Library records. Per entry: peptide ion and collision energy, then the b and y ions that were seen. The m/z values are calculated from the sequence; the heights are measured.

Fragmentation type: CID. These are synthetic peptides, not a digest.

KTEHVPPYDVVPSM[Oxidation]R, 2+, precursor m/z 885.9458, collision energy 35
<peaks>
359.19; 1 [b3]
496.25; 5 [b4]
506.24; 6 [y4]
588.79; 2 [y10++]
595.32; 61 [b5]
605.31; 2 [y5]
681.86; 2 [b12++]
704.38; 11 [y6]
706.85; 2 [y12++]
771.37; 7 [y13++]
789.43; 2 [b7]
798.89; 1 [b14++]
819.40; 2 [y7]
821.90; 17 [y14++]
952.49; 2 [b8]
1067.52; 10 [b9]
1079.52; 2 [y9]
1166.58; 1 [b10]
1176.57; 100 [y10]
1265.65; 7 [b11]
1275.64; 5 [y11]
1412.70; 2 [y12]
</peaks>

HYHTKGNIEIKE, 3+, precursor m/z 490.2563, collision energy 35
<peaks>
148.06; 23 [y1]
195.12; 8 [y3++]
219.60; 4 [b3++]
270.12; 4 [b4++]
276.16; 23 [y2]
301.13; 75 [b2]
316.19; 4 [y5++]
334.17; 23 [b5++]
362.68; 10 [b6++]
373.21; 2 [y6++]
389.24; 48 [y3]
438.19; 13 [b3]
465.77; 25 [y8++]
476.24; 33 [b8++]
516.29; 17 [y9++]
518.28; 21 [y4]
539.24; 10 [b4]
540.76; 100 [b9++]
584.82; 65 [y10++]
597.31; 98 [b10++]
631.37; 8 [y5]
661.35; 79 [b11++]
666.35; 48 [y11++]
667.33; 27 [b5]
745.41; 6 [y6]
802.43; 25 [y7]
930.53; 4 [y8]
951.48; 2 [b8]
1080.52; 4 [b9]
1193.61; 6 [b10]
</peaks>

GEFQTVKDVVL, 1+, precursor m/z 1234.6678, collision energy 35
<peaks>
462.20; 1 [b4]
563.25; 3 [b5]
573.36; 12 [y5]
662.31; 22 [b6]
672.43; 3 [y6]
773.48; 4 [y7]
790.41; 8 [b7]
905.44; 33 [b8]
1004.50; 100 [b9]
1048.60; 8 [y9]
1103.57; 96 [b10]
</peaks>

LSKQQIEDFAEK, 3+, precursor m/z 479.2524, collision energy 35
<peaks>
201.12; 5 [b2]
276.16; 2 [y2]
293.17; 3 [b5++]
347.19; 3 [y3]
349.71; 8 [b6++]
414.23; 5 [b7++]
426.21; 3 [y7++]
457.28; 3 [b4]
471.75; 3 [b8++]
494.26; 7 [y4]
545.28; 1 [b9++]
554.27; 1 [y9++]
585.34; 10 [b5]
609.29; 22 [y5]
618.32; 45 [y10++]
645.32; 2 [b11++]
661.83; 100 [y11++]
698.42; 3 [b6]
738.33; 35 [y6]
851.41; 3 [y7]
</peaks>

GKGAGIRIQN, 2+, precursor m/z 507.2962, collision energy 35
<peaks>
186.12; 29 [b2]
243.15; 6 [b3]
261.12; 3 [y2]
314.18; 11 [b4]
371.20; 4 [b5]
374.20; 5 [y3]
377.24; 6 [b8++]
386.23; 6 [y7++]
414.74; 1 [y8++]
441.27; 60 [b9++]
478.79; 15 [y9++]
484.29; 20 [b6]
530.30; 27 [y4]
640.39; 10 [b7]
643.39; 8 [y5]
700.41; 44 [y6]
753.47; 10 [b8]
771.45; 24 [y7]
828.47; 100 [y8]
881.53; 7 [b9]
</peaks>

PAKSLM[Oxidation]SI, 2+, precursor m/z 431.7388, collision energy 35
<peaks>
132.10; 5 [y1]
169.10; 32 [b2]
219.13; 68 [y2]
297.19; 21 [b3]
322.68; 26 [b6++]
347.69; 24 [y6++]
366.17; 84 [y3]
384.22; 8 [b4]
479.25; 8 [y4]
497.31; 21 [b5]
566.29; 18 [y5]
644.34; 87 [b6]
694.38; 100 [y6]
731.38; 21 [b7]
765.42; 55 [y7]
</peaks>

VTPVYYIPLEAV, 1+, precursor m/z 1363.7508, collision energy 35
<peaks>
397.24; 1 [b4]
528.30; 44 [y5]
641.39; 9 [y6]
723.37; 8 [b6]
804.45; 9 [y7]
836.46; 100 [b7]
933.51; 2 [b8]
967.51; 4 [y8]
1046.59; 25 [b9]
1163.63; 28 [y10]
1175.63; 84 [b10]
1246.67; 65 [b11]
1264.68; 1 [y11]
</peaks>

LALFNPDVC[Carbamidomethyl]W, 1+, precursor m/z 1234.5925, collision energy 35
<peaks>
365.13; 8 [y2]
656.38; 6 [b6]
676.28; 100 [y5]
771.40; 17 [b7]
790.32; 32 [y6]
870.47; 83 [b8]
937.39; 9 [y7]
1030.50; 45 [b9]
1050.47; 13 [y8]
</peaks>

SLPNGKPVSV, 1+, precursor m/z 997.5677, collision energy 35
<peaks>
401.24; 3 [y4]
412.22; 2 [b4]
469.24; 6 [b5]
529.33; 4 [y5]
586.36; 9 [y6]
597.34; 13 [b6]
694.39; 2 [b7]
700.40; 1 [y7]
793.46; 14 [b8]
797.45; 100 [y8]
880.49; 12 [b9]
</peaks>

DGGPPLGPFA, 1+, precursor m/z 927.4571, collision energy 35
<peaks>
334.18; 3 [y3]
391.20; 4 [y4]
424.18; 1 [b5]
537.27; 47 [b6]
594.29; 59 [b7]
601.33; 12 [y6]
691.34; 3 [b8]
698.39; 100 [y7]
755.41; 34 [y8]
812.43; 13 [y9]
838.41; 64 [b9]
</peaks>

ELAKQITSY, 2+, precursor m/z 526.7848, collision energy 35
<peaks>
182.08; 43 [y1]
243.13; 6 [b2]
269.11; 100 [y2]
314.17; 2 [b3]
370.16; 90 [y3]
405.72; 6 [y7++]
436.25; 6 [b8++]
442.27; 2 [b4]
483.24; 13 [y4]
570.32; 2 [b5]
611.30; 19 [y5]
683.41; 25 [b6]
739.40; 22 [y6]
784.46; 38 [b7]
810.44; 34 [y7]
871.49; 23 [b8]
</peaks>

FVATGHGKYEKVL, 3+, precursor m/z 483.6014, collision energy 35
<peaks>
247.14; 14 [b2]
419.23; 1 [b4]
515.79; 4 [y9++]
566.31; 9 [y10++]
601.83; 100 [y11++]
609.82; 2 [b11++]
651.37; 9 [y5]
659.35; 2 [b12++]
</peaks>